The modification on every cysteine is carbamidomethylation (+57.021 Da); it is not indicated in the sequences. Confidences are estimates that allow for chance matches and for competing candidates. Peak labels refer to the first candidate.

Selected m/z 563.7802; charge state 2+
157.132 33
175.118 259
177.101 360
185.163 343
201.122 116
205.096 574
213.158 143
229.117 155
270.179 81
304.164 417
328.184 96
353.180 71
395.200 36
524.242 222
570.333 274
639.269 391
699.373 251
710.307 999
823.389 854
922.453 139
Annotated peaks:
| m/z | ion |
|---|---|
| 175.118 | y1 +R |
| 395.200 | y3 +YG |
| 524.242 | y4 +E |
| 639.269 | y5 +D |
| 710.307 | y6 +A |
| 823.389 | y7 +L |
| 922.453 | y8 +V |
| 205.096 | b2 +GF |
| 304.164 | b3 +V |
| 177.101 | a2 |
| 185.163 | internal VL-CO |
| 213.158 | internal VL |
Putative peptide: GFVLADEYGR (secure, 99%)
Modified residues: none
Chemical formula: C51H75N13O16
Theoretical neutral mass: 1125.5455 Da
Matched intensity: 81%
Bonds covered: 7 of 9
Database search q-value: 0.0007
Precursor neutral mass: 1125.546 Da

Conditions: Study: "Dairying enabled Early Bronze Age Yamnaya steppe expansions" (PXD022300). Ancient dental calculus from individuals of the western Eurasian steppe, from the Eneolithic to the Late Bronze Age, was analysed by shotgun palaeoproteomics. The aim was to detect dietary milk proteins and their animal source, and to test whether dairying began at the start of the Early Bronze Age. Each run is one individual's calculus extract. Sample details: organism: Homo sapiens; material: dental calculus (ancient). Proteolytic enzyme: trypsin. Instrument: Q Exactive HF.